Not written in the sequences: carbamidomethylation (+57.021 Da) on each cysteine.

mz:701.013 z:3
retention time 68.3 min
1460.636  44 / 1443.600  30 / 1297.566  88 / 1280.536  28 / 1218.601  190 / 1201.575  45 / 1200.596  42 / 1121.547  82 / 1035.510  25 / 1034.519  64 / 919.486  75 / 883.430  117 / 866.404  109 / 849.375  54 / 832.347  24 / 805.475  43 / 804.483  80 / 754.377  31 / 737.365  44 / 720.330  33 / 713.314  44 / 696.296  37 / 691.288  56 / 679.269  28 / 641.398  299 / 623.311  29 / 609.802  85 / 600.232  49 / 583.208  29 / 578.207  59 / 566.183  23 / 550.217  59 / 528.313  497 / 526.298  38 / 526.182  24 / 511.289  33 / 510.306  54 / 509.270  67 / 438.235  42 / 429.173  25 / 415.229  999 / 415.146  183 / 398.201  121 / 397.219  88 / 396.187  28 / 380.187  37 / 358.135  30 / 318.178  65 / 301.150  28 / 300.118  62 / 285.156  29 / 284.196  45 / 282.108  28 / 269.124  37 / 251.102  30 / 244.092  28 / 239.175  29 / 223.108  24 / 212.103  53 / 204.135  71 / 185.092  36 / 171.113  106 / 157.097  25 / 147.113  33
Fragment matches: 147.113 y(1)+, 204.135 y(2)+, 318.178 y(3)+, 415.229 y(4)+, 528.313 y(5)+, 641.398 y(6)+, 919.486 y(8)+, 1034.519 y(9)+, 1121.547 y(10)+, 1218.601 y(11)+, 609.802 y(11)++, 171.113 b(2)+, 284.196 b(3)+, 526.298 b(6)+, 754.377 b(8)+, 883.430 b(9)+, 1297.566 b(13)+, 1460.636 b(14)+, 301.150 y(3)-NH3+, 397.219 y(4)-H2O+, 398.201 y(4)-NH3+, 511.289 y(5)-NH3+, 1200.596 y(11)-H2O+, 1201.575 y(11)-NH3+, 438.235 b(5)-NH3+, 509.270 b(6)-NH3+, 623.311 b(7)-NH3+, 737.365 b(8)-NH3+, 866.404 b(9)-NH3+, 1280.536 b(13)-NH3+, 1443.600 b(14)-NH3+, 157.097 int(PS-CO), 185.092 int(PS), 212.103 int(PN), 244.092 int(NE), 269.124 int(PNG), 282.108 int(PSD-H2O), 285.156 int(LGN), 300.118 int(PSD), 358.135 int(NNE), 415.146 int(PSDD), 429.173 int(ANNE), 578.207 int(PSDDY), 691.288 int(PSDDYI)
Plausible peptides:
* GLLGNANNEPSDDYILPNGK (almost certain, 99%)
Elemental formula: C90H141N25O33
Intensity explained: 85%
Organism: Nasonia vitripennis
Neutral mass: 2100.017 Da
Residues whose order the peaks leave open: G1-L2, G4-A6

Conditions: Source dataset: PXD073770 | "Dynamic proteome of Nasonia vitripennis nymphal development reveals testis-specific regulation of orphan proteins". Sampled organism(s): Nasonia vitripennis. Cleavage enzyme: trypsin. Data were collected on Q Exactive HF.